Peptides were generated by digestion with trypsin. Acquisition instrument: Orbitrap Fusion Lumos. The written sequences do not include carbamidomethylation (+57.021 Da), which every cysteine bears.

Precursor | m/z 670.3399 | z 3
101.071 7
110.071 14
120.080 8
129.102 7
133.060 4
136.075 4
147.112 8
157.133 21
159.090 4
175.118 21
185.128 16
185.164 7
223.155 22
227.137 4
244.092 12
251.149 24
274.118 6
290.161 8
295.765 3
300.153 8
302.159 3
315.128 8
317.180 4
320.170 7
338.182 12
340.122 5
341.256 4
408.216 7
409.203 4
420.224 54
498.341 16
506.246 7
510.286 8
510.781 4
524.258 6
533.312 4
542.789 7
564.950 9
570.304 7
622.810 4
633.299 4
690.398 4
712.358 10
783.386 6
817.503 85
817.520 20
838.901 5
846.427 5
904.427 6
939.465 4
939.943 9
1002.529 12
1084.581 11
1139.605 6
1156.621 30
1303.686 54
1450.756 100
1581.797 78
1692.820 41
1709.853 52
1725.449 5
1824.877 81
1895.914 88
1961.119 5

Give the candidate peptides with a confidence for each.
IADQMFFHSDYRPLIR
Confidence: 0.99
Other contenders: none in contention

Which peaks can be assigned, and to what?
175.118: y1; 498.341: y4; 817.503: y6; 510.286: y8²⁺; 1156.621: y9; 1303.686: y10; 1450.756: y11; 1581.797: y12; 1709.853: y13; 1824.877: y14; 1895.914: y15; 185.128: b2; 300.153: b3; 1002.529: y8-NH3; 570.304: y9-NH3²⁺; 1692.820: y13-NH3; 846.427: y13-H2O²⁺; 904.427: y14-NH3²⁺; 939.465: y15-H2O²⁺; 939.943: y15-NH3²⁺; 157.133: a2; 244.092: internal-DQ; 315.128: internal-ADQ; 320.170: internal-YR; 340.122: internal-HSD; 101.071: Imm-Q; 110.071: Imm-H; 120.080: Imm-F; 136.075: Imm-Y

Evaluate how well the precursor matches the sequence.
Expected m/z 670.3402; deviation -0.5 ppm.